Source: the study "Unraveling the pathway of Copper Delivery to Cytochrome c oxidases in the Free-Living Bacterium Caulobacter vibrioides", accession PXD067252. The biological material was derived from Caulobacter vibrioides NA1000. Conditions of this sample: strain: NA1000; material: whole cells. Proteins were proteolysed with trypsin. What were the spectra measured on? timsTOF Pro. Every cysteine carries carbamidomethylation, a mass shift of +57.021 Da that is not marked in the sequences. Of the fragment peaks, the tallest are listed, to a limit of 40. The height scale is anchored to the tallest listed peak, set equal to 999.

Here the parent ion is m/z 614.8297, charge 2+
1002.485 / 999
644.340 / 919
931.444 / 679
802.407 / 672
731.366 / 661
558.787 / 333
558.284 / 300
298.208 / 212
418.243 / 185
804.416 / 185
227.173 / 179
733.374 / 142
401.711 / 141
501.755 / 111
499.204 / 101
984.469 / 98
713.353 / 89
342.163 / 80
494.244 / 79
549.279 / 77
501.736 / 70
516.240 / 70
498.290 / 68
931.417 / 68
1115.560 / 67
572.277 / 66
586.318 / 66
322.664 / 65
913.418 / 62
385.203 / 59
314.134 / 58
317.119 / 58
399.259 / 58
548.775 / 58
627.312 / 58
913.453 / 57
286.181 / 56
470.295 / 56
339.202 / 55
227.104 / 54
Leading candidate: LLAEASPEDRK
Chance of being right: 99%
Mods: none | Chemical formula: C52H89N15O19 | Precursor mass error: -0.9 ppm | Organism: Caulobacter vibrioides | Measured neutral mass: 1227.645 Da
Peak identities:
* 418.243 = y3
* 644.340 = y5
* 731.366 = y6
* 802.407 = y7
* 401.711 = y7²⁺
* 931.444 = y8
* 1002.485 = y9
* 501.755 = y9²⁺
* 1115.560 = y10
* 558.284 = y10²⁺
* 227.173 = b2
* 298.208 = b3
* 498.290 = b5
* 627.312 = y5-NH3
* 713.353 = y6-H2O
* 913.453 = y8-H2O
* 984.469 = y9-H2O
* 549.279 = y10-H2O²⁺
* 470.295 = a5
* 227.104 = PE internal
* 314.134 = SPE internal
* 558.787 = y10²⁺ iso1